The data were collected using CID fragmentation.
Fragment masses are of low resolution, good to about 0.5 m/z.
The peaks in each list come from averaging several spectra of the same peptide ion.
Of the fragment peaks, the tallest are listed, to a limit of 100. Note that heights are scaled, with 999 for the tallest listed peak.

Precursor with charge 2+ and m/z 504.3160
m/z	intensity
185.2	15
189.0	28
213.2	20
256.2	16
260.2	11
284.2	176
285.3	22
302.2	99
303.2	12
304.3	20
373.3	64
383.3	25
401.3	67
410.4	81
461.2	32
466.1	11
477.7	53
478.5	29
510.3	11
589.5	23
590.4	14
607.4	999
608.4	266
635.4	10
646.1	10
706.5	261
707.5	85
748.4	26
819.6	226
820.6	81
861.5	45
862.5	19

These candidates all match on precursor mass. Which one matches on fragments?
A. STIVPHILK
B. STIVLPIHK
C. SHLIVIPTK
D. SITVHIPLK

A, STIVPHILK. Looking at matched b and y ions, we get 15 for A, 11 for B, 2 for C and 9 for D.

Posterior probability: 99%
Peak assignments: 189.0 is b2+ | 260.2 is y2+ | 284.2 is b3-H2O+ | 302.2 is b3+ | 373.3 is y3+ | 383.3 is b4-H2O+ | 401.3 is b4+ | 410.4 is y7++ | 607.4 is y5+ | 608.4 is y5+ M+1 | 635.4 is b6+ | 706.5 is y6+ | 707.5 is y6+ M+1 | 748.4 is b7+ | 819.6 is y7+ | 820.6 is y7+ M+1 | 861.5 is b8+ | 862.5 is b8+ M+1